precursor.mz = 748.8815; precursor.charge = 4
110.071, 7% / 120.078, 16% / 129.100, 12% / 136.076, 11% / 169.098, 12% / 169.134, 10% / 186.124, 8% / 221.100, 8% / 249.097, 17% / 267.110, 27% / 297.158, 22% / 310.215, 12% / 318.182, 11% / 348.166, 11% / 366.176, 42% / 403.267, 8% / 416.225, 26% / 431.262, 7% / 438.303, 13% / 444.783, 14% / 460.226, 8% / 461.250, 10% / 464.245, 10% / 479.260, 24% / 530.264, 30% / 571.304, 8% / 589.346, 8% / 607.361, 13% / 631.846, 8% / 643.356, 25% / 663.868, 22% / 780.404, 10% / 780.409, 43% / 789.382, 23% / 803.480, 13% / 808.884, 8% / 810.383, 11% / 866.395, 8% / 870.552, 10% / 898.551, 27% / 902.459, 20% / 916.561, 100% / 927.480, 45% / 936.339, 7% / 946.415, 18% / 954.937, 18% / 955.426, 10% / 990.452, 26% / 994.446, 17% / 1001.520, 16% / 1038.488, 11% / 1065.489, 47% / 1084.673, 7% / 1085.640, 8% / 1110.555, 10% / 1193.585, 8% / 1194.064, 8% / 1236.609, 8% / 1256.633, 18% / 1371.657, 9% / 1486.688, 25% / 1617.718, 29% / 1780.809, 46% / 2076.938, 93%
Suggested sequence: EHVIKPVIPAQYMDDDTIFHLNPSGR [99%]
Chemical formula: C134H206N36O40S; Monoisotopic mass: 2991.4913 Da; Mass error: +1.9 ppm; Intensity explained: 70%; Bonds covered: 19 of 25; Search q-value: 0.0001
Peak annotations:
- y4, 416.225
- y5, 530.264
- y6, 643.356
- y7, 780.409
- y8, 927.480
- y8^2, 464.245
- y10^2, 571.304
- y11, 1256.633
- y12, 1371.657
- y13, 1486.688
- y14, 1617.718
- y15, 1780.809
- y16^2, 954.937
- y17^2, 990.452
- y18, 2076.938
- y21^2, 1193.585
- b2, 267.110
- b3, 366.176
- b4, 479.260
- b5, 607.361
- b7, 803.480
- b8, 916.561
- y16-NH3^2, 946.415
- b2-H2O, 249.097
- b3-H2O, 348.166
- b4-H2O, 461.250
- b5-H2O, 589.346
- b8-H2O, 898.551
- internal PA, 169.098
- internal PAQ, 297.158
- internal PVI, 310.215
- Imm-H, 110.071
- Imm-F, 120.078
- Imm-Y, 136.076

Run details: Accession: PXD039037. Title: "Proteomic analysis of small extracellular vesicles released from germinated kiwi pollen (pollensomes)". Sample origin: Actinidia chinensis. EVs pelleted by ultracentrifugation (100000 g) from germination medium, lysed in RIPA, S-trap trypsin digestion, RP-HPLC (C18 microflow) on TripleTOF 6600+, data-dependent acquisition (Top 30). The sample: material: extracellular vesicles from pollen; treatment: germinated pollen; medium: germination medium (10% sucrose, boric acid, calcium nitrate). Digestion was done with trypsin. Acquisition instrument: TripleTOF 6600.